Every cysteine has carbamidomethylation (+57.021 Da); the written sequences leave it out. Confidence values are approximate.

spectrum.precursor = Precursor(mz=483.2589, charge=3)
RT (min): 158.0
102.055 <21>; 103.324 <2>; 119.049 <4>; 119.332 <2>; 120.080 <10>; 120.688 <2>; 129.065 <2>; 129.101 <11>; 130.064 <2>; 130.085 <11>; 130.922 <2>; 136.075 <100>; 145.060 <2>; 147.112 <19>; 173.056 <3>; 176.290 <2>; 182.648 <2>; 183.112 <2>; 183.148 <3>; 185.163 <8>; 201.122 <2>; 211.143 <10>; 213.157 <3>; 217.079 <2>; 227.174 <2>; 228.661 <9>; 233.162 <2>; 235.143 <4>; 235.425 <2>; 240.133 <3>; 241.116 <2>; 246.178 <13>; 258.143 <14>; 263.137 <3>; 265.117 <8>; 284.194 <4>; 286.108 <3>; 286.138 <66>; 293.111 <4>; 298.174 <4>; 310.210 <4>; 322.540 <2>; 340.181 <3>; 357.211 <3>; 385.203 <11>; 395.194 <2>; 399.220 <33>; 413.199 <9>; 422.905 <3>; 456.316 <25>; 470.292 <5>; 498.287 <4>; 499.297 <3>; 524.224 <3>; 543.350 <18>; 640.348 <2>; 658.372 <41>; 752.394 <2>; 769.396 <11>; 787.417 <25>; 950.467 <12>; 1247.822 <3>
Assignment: DGLIVYEDSPLVK (secure, 99%)
Modifications: none
Formula: C66H106N14O22
Calculated mass: 1446.7606 Da
Backbone bonds with an ion: 10 of 12
Protein: von Willebrand factor A domain-containing protein 8 (VWA8, A3KMH1)
Protein positions: 824-836
Taxon: Homo sapiens
Precursor neutral mass: 1446.755 Da
Order not fixed by the main ion series: D1-G2, P10-L11
Peak identities: 147.112 -> y1, 246.178 -> y2, 456.316 -> y4, 228.661 -> y4++, 543.350 -> y5, 658.372 -> y6, 787.417 -> y7, 950.467 -> y8, 173.056 -> b2, 286.138 -> b3, 399.220 -> b4, 498.287 -> b5, 129.101 -> y1-H2O, 130.085 -> y1-NH3, 769.396 -> y7-H2O, 385.203 -> y7-H2O++, 145.060 -> a2, 258.143 -> a3, 470.292 -> a5, 183.148 -> internal PL-CO, 185.163 -> internal IV-CO, 211.143 -> internal PL, 213.157 -> internal IV, 227.174 -> internal LI, 235.143 -> internal VY-CO, 263.137 -> internal VY, 265.117 -> internal YE-CO, 284.194 -> internal GLI, 293.111 -> internal YE, 298.174 -> internal SPL, 310.210 -> internal PLV, 413.199 -> internal DSPL, 102.055 -> Imm-E, 136.075 -> Imm-Y

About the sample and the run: Sample: Homo sapiens. The protease used was trypsin. Which fragmentation method? HCD.